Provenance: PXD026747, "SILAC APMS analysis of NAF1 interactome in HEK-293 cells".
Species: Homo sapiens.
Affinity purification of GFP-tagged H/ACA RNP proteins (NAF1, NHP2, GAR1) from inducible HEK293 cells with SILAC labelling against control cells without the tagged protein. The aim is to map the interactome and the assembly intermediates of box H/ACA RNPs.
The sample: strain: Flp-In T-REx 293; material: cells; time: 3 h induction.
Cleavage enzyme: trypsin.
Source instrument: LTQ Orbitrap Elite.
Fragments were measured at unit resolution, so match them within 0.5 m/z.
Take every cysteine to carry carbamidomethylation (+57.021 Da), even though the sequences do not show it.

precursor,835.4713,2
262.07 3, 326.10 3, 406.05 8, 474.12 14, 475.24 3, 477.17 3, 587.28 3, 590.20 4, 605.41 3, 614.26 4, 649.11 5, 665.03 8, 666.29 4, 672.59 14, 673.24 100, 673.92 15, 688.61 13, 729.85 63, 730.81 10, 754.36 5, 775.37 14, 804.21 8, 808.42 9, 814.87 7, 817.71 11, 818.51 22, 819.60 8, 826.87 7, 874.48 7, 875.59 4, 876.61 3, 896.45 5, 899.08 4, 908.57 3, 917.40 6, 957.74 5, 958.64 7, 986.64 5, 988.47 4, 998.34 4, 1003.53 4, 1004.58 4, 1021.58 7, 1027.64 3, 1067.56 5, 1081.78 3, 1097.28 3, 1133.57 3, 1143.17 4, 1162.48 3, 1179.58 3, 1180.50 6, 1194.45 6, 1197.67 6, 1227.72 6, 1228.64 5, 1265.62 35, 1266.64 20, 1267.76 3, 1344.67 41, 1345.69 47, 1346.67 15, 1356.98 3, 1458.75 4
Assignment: IVIPNEESVVIYYK[Label:2H(4)], probability 99%
Formula: C79H120[2H]4N16O23
Calculated mass: 1668.9276 Da
Error: +0.2 ppm
Share of listed intensity explained: 34%
Measured neutral mass: 1668.928 Da
Order taken from the database: I1-V2, P4-N5, E7-V10, Y12-K14
Fragment annotation:
477.17  y3
590.20  y4
1004.58  y8
1133.57  y9
1344.67  y11
673.24  y11^2
729.85  y12^2
326.10  b3
666.29  b6
986.64  y8-H2O